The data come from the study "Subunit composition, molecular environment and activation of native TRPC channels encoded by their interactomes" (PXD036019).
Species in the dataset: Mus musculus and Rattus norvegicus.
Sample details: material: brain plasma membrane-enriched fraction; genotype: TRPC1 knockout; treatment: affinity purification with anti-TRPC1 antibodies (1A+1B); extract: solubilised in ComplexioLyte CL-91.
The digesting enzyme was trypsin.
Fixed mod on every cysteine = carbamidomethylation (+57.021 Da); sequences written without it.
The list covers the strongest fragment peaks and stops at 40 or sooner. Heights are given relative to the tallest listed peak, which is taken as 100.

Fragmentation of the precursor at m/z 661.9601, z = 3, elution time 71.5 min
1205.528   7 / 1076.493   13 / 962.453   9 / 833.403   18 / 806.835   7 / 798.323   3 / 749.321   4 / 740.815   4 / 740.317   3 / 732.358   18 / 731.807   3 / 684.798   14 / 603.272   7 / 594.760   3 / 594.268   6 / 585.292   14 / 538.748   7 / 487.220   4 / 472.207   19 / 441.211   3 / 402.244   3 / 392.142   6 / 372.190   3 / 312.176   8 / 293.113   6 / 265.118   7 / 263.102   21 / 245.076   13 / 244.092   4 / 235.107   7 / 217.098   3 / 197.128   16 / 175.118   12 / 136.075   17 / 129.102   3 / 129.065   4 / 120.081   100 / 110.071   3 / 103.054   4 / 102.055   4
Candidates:
* (-17.03)-QIFDEYENETFLCHR	fairly confident, 90%
Modifications: cyclisation to pyroglutamate on the N-terminus; Elemental formula: C88H122N22O29S; Calculated monoisotopic mass: 1982.8469 Da; Precursor mass error: +5.8 ppm; Matched intensity: 95%; Bonds covered: 12 of 14; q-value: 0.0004; Observed mass: 1982.858 Da; Order taken from the database: Q1-F3
Assignments:
m/z 102.055: immonium E
m/z 110.071: immonium H
m/z 120.081: immonium F
m/z 136.075: immonium Y
m/z 175.118: y1
m/z 197.128: a2
m/z 235.107: int. FD-CO
m/z 244.092: int. EN
m/z 245.076: int. DE
m/z 263.102: int. FD
m/z 265.118: int. EY-CO
m/z 293.113: int. EY
m/z 312.176: y2
m/z 372.190: b3
m/z 392.142: int. FDE
m/z 472.207: y3
m/z 487.220: b4
m/z 538.748: y8++
m/z 585.292: y4
m/z 594.268: y9-H2O++
m/z 594.760: y9-NH3++
m/z 603.272: y9++
m/z 684.798: y10++
m/z 732.358: y5
m/z 740.317: y11-H2O++
m/z 740.815: y11-NH3++
m/z 749.321: y11++
m/z 798.323: y12-NH3++
m/z 806.835: y12++
m/z 833.403: y6
m/z 962.453: y7
m/z 1076.493: y8
m/z 1205.528: y9